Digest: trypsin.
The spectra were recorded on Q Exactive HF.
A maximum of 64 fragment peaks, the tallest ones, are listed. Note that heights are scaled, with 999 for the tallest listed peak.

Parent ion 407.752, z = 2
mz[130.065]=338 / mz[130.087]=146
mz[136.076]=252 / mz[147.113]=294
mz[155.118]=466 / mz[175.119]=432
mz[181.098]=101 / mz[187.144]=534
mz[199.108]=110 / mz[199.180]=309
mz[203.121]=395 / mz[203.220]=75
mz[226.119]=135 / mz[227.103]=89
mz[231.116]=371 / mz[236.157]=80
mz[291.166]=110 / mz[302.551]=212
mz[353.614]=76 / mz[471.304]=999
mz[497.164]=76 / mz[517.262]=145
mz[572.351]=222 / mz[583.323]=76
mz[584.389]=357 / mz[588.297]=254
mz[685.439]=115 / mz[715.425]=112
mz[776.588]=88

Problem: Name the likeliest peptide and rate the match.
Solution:
1) VMIPAKR (very strong, 98%)

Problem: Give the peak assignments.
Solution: y(1) at 175.119 | a(2) at 203.121 | b(2) at 231.116 | y(4)++ at 236.157 | y(4) at 471.304 | y(5) at 584.389 | y(6) at 715.425

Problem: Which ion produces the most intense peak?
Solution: The peak at m/z 471.304 is the ion y(4), which here means the last 4 residues (PAKR), charge 1+.

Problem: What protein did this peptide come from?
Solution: Momilactone A synthase (KK1_016237, A0A151T3W6), residues 107 to 113; number of other genes with the same peptide: 1.